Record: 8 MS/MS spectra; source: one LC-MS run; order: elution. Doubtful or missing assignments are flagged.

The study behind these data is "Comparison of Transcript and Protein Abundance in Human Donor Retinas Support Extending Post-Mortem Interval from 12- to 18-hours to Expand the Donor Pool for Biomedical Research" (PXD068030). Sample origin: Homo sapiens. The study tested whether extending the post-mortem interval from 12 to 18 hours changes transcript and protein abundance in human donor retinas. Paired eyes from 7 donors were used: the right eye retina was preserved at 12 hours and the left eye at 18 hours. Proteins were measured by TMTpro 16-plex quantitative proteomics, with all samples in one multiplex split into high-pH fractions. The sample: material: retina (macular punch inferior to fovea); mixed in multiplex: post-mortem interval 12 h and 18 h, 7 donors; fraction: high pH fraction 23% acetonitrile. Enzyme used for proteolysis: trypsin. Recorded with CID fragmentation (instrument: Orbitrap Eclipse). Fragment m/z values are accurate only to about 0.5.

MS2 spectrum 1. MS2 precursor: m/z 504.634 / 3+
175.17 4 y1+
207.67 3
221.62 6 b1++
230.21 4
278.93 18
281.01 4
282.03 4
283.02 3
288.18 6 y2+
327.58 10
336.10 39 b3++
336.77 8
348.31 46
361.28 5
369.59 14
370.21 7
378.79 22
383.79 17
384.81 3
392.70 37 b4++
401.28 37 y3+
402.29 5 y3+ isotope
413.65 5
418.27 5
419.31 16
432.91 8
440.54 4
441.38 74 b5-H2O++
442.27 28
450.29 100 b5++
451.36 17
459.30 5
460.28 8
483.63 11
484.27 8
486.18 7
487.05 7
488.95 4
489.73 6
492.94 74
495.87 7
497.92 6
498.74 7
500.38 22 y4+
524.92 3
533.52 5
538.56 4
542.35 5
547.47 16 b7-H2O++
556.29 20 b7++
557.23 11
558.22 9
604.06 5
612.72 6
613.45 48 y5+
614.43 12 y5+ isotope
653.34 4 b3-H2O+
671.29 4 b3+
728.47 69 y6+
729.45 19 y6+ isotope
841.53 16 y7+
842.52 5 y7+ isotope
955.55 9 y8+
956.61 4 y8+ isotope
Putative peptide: (+304.21)-HN(+0.98)NLDLVIIR, probability 0.90 or (+304.21)-HNN(+0.98)LDLVIIR, probability 0.05
Same sequence; the site is what is uncertain.
Modifications: a TMTpro tag on the N-terminus and deamidation on N2 | Explained intensity: 55% | Neutral mass: 1510.880 Da

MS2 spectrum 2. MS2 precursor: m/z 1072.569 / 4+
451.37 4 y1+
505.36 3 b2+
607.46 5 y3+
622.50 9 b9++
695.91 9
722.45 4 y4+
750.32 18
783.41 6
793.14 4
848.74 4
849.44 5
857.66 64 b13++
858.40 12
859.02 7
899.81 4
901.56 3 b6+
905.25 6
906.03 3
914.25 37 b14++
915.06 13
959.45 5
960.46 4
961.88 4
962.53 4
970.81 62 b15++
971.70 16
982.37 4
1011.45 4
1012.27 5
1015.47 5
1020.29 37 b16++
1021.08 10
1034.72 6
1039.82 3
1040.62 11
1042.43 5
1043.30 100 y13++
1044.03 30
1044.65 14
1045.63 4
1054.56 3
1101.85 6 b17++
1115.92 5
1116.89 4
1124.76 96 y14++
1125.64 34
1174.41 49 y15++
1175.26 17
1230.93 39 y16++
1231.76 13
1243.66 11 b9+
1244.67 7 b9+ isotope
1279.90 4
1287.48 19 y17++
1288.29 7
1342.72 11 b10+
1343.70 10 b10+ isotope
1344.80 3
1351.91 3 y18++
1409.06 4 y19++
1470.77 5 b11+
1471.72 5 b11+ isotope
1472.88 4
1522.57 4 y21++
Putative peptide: (+304.21)-SLGPNQENVVQNEIIVYPENTEDNMK(+304.21)N(+0.98)GVK(+304.21) with an M+1 precursor, probability 0.85
Modifications: a TMTpro tag on the N-terminus, a TMTpro tag on K26, deamidation on N27 and a TMTpro tag on K30 | Explained intensity: 65% | Neutral mass: 4286.247 Da (M+1 peak)

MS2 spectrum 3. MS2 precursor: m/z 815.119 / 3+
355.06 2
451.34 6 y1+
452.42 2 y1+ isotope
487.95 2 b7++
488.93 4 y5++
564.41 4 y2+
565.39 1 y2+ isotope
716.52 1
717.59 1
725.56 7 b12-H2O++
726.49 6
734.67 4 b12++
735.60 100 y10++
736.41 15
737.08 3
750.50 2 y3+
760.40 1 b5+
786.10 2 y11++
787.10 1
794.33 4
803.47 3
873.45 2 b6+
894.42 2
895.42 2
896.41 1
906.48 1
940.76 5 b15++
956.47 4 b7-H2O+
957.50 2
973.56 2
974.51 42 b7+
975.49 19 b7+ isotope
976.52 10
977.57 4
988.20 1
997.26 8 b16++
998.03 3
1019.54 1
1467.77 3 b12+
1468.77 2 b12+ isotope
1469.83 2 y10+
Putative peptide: (+304.21)-DGPN(+0.98)ALTPPPTTPEWIK(+304.21), probability 0.85
Modifications: a TMTpro tag on the N-terminus, deamidation on N4 and a TMTpro tag on K17 | Explained intensity: 77% | Neutral mass: 2442.335 Da

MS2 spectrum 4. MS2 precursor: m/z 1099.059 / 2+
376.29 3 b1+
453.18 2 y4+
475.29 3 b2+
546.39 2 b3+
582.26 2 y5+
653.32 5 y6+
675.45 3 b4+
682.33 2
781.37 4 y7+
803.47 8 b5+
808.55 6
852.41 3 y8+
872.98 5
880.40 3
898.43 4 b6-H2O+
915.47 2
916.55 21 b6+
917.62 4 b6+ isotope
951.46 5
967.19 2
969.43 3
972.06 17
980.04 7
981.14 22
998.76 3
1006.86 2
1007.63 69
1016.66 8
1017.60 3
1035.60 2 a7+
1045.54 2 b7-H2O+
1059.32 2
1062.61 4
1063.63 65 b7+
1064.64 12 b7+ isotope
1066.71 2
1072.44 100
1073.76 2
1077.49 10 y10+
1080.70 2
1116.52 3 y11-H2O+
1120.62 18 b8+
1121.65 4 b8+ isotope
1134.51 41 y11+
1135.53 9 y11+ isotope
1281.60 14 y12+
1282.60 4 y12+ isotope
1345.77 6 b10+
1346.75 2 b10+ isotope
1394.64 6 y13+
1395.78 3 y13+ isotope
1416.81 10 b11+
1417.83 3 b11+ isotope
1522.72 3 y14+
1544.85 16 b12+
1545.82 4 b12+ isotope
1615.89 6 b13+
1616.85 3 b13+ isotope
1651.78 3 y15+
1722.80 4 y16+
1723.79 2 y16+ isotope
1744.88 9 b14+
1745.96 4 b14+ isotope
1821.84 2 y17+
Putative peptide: (+304.21)-AVAEQLFGPQAQAEN(+0.98)TAF, probability 0.95
Modifications: a TMTpro tag on the N-terminus and deamidation on N15 | Explained intensity: 55% | Neutral mass: 2196.103 Da

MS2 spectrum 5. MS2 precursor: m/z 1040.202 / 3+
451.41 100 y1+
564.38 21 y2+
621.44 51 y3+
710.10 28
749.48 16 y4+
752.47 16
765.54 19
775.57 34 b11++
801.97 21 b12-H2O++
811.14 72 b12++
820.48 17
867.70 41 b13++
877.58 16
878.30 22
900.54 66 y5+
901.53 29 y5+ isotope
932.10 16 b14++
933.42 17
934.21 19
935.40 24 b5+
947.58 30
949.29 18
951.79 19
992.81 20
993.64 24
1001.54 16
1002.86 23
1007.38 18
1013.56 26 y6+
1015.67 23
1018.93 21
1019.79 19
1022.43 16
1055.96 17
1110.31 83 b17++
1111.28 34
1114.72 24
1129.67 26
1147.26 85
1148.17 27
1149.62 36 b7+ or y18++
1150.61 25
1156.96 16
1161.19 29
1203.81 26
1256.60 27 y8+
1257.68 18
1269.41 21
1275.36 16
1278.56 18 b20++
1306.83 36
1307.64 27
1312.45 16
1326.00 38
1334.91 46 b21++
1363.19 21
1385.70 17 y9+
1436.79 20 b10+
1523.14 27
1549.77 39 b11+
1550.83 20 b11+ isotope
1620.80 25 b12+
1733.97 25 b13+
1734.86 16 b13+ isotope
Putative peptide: (+304.21)-WNTDNTLGTEIAIEDQIC(+47.98)QGLK(+304.21), probability 0.90
Modifications: a TMTpro tag on the N-terminus, trioxidation on C18 and a TMTpro tag on K22 | Explained intensity: 49% | Neutral mass: 3117.584 Da

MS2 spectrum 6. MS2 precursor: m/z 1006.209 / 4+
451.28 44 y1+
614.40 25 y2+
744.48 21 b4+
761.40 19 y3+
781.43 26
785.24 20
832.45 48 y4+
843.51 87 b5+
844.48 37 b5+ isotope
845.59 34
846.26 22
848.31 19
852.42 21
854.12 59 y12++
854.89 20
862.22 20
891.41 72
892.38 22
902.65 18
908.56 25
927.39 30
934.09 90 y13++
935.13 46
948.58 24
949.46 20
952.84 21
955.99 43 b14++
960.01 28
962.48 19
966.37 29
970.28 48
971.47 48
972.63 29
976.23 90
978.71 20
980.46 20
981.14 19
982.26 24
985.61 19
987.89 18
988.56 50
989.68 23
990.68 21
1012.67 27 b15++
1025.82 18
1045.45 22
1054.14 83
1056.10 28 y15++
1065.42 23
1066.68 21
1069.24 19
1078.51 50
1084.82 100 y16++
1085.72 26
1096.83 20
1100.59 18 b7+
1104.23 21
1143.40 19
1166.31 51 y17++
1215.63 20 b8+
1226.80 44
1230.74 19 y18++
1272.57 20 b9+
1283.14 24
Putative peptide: (+304.21)-NDPLVQEN(+0.98)GC(+57.02)EEYGIMC(+57.02)PMEEVMSAAM(+15.99)YK(+304.21) with an M+1 precursor, probability 0.85
Modifications: a TMTpro tag on the N-terminus, deamidation on N8, carbamidomethylation on C10, carbamidomethylation on C17, oxidation on M27 and a TMTpro tag on K29 | Explained intensity: 36% | Neutral mass: 4020.807 Da (M+1 peak)

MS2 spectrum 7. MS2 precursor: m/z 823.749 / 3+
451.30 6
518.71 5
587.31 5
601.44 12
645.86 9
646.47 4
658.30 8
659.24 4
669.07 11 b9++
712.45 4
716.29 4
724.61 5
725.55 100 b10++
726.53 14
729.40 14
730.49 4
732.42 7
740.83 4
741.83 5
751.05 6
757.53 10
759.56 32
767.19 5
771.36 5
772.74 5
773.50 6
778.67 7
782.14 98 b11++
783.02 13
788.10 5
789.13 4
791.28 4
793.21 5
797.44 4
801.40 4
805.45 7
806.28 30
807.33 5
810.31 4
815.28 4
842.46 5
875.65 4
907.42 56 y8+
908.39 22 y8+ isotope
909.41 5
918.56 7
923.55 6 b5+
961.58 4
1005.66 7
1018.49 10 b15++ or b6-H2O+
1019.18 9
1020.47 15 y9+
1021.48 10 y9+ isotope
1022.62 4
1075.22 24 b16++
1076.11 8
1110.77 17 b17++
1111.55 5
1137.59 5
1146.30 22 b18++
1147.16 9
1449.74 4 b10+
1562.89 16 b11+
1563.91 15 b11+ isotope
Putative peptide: (+304.21)-DDQFLLDGQLLPDNFIAAC(+57.02), probability 0.60
Neutral mass: 2468.225 Da

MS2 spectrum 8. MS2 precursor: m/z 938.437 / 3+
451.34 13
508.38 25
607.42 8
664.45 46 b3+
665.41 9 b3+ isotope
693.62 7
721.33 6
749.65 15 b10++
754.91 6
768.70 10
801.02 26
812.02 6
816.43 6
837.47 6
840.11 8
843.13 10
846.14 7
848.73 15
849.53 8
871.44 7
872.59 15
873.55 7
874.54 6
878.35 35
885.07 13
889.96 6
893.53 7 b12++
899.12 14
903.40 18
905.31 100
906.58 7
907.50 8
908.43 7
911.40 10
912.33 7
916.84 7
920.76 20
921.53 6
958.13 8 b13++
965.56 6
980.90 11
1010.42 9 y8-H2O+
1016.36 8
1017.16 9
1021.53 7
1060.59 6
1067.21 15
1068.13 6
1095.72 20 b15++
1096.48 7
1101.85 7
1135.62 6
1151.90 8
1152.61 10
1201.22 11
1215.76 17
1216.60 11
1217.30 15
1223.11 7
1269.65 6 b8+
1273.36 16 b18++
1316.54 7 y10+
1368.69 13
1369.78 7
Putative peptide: (+304.21)-FLVPDM(+15.99)MDDIC(+57.02)QEQFLELSY, probability 0.35 or (+304.21)-FLVPDMM(+15.99)DDIC(+57.02)QEQFLELSY, probability 0.20
Same sequence; the site is what is uncertain.
Neutral mass: 2812.289 Da